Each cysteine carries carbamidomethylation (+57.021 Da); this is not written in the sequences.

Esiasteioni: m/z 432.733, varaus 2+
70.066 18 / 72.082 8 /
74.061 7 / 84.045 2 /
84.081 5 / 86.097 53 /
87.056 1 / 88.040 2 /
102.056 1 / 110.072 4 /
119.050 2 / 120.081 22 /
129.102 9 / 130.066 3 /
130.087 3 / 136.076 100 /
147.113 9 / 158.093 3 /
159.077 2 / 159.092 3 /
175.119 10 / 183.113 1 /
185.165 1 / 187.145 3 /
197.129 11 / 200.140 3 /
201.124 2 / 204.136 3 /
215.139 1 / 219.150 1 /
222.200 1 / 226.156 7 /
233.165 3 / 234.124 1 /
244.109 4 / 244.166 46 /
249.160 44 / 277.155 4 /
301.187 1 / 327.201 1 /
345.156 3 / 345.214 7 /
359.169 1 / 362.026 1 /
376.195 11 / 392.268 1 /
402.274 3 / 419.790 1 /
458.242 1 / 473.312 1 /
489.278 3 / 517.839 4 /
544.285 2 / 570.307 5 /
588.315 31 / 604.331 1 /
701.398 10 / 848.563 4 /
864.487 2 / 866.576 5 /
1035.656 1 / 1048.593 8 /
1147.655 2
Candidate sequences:
1. YLGWTPK | probable, 95%
Modifications: none
Formula: C43H61N9O10
Monoisotopic mass: 863.4541 Da
Backbone bonds with an ion: 5 of 6
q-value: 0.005
Labelled peaks: 70.066 is imm P, 74.061 is imm T, 84.081 is imm K-17, 86.097 is imm L/I, 129.102 is y1-18, 130.087 is y1-17, 136.076 is imm Y, 147.113 is y1, 159.092 is imm W, 226.156 is y2-18, 244.109 is GW internal, 244.166 is y2, 249.160 is a2, 277.155 is b2, 327.201 is y3-18, 345.156 is GWT internal, 345.214 is y3, 458.242 is LGWT internal, 570.307 is y5-18, 588.315 is y5, 701.398 is y6

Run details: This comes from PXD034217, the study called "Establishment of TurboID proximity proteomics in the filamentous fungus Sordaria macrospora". The origin of the sample is Sordaria macrospora. Cleaved with trypsin. The instrument was Q Exactive HF. Charge deconvolution was applied to those fragments whose charge was readable.